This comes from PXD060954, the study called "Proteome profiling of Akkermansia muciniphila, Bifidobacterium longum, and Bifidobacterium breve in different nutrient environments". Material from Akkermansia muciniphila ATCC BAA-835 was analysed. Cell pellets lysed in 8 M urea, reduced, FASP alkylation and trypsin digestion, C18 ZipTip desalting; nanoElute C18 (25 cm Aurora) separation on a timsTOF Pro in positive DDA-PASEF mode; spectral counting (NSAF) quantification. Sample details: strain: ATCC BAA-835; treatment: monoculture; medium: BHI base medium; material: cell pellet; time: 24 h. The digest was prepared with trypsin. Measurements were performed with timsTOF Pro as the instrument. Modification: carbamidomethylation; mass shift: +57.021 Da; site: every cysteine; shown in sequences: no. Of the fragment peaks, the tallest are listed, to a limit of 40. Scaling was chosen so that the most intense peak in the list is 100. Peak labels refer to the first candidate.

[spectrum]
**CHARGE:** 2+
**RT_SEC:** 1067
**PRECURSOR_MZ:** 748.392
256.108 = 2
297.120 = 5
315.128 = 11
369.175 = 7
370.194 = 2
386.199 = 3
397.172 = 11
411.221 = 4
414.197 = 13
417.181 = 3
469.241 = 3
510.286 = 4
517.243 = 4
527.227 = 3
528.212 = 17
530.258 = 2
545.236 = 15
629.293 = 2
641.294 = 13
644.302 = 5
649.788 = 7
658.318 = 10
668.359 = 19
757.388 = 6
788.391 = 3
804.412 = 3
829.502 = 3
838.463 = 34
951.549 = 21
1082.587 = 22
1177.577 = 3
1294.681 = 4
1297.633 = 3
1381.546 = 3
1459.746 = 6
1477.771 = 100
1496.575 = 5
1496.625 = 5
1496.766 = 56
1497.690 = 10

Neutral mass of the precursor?
1494.769 Da, i.e. (m/z − 1.00728) × 2.

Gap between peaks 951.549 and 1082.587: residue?
Between the peaks lies a gap of 131.038, matching methionine (M), for which the residue mass is 131.040.

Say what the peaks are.
411.221 [y(3)], 510.286 [y(4)], 668.359 [y(6)], 838.463 [y(8)], 951.549 [y(9)], 1082.587 [y(10)], 315.128 [b(3)], 414.197 [b(4)], 545.236 [b(5)], 658.318 [b(6)], 757.388 [b(7)], 297.120 [b(3)-H2O], 397.172 [b(4)-NH3], 527.227 [b(5)-H2O], 528.212 [b(5)-NH3], 641.294 [b(6)-NH3], 386.199 [a(4)], 517.243 [a(5)], 417.181 [internal ADVM]

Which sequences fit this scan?
* QADVMIVAGTVTYK	99%